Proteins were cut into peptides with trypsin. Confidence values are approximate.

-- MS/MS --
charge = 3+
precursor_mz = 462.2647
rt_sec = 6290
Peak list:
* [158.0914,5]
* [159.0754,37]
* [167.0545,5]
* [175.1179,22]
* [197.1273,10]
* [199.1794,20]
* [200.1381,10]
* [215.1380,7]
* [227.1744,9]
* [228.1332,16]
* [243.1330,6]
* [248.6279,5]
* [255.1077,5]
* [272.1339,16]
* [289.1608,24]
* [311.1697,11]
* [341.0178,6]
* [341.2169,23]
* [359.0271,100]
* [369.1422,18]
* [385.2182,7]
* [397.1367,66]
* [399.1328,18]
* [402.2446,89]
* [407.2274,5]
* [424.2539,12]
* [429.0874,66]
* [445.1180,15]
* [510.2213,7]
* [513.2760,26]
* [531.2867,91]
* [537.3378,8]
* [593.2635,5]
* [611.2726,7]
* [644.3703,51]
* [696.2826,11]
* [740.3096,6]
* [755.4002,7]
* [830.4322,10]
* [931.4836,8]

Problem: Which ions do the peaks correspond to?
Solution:
- y1-NH3, 158.0914
- y1, 175.1179
- internal LT-H2O, 197.1273
- a2, 199.1794
- internal IN-CO, 200.1381
- internal LT, 215.1380
- b2, 227.1744
- internal IN, 228.1332
- internal LE, 243.1330
- y2-NH3, 272.1339
- y2, 289.1608
- b3, 341.2169
- y3-NH3, 385.2182
- y3, 402.2446
- y4-H2O, 513.2760
- y4, 531.2867
- b5-H2O, 537.3378
- y5, 644.3703
- y6, 830.4322
- y7, 931.4836

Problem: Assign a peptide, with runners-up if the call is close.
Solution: IINLTE(cam)LELNR
Confidence: 90%
Competing matches: none close

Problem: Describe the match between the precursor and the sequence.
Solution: Expected m/z 462.2647; deviation +0.1 ppm.

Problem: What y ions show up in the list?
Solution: y1, y2, y3, y4, y5, y6 and y7.

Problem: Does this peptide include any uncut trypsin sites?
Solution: No missed sites.